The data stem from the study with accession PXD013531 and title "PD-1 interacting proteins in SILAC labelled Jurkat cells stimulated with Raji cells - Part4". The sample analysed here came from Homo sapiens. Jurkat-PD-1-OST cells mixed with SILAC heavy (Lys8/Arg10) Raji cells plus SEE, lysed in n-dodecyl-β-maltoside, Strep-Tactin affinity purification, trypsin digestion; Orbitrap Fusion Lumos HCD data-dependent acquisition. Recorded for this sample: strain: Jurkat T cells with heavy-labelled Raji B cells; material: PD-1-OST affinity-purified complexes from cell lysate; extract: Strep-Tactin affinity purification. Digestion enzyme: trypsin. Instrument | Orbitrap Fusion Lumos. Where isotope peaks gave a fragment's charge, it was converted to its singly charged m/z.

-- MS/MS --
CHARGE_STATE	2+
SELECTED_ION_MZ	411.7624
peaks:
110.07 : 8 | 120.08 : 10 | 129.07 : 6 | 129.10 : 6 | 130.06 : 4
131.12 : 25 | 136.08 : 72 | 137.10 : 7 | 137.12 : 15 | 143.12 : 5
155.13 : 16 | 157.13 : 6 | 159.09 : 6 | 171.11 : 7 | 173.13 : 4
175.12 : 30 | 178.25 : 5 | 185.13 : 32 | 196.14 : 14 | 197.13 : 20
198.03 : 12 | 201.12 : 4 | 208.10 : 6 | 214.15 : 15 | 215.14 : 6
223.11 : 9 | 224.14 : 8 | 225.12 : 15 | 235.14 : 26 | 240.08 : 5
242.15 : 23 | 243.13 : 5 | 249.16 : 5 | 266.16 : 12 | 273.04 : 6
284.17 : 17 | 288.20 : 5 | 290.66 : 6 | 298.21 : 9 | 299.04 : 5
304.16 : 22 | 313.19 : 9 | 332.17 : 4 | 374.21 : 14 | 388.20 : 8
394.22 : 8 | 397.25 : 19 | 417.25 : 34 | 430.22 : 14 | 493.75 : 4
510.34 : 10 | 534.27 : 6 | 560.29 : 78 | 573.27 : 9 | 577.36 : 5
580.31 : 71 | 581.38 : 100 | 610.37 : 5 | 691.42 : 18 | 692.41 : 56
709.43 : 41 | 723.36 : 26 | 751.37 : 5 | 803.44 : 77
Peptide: LQALLEK(+8)
Confidence: 80%
Not ruled out: IQAILEK(+8) [20%]
I/L variants: identical fragment masses.
Interpreted peaks, taking the likeliest candidate: 155.13 [y1], 284.17 [y2], 397.25 [y3], 510.34 [y4], 581.38 [y5], 709.43 [y6], 242.15 [b2], 313.19 [b3], 137.12 [y1-H2O], 266.16 [y2-H2O], 691.42 [y6-H2O], 692.41 [y6-NH3], 224.14 [b2-H2O], 225.12 [b2-NH3], 214.15 [a2], 298.21 [internal ALL]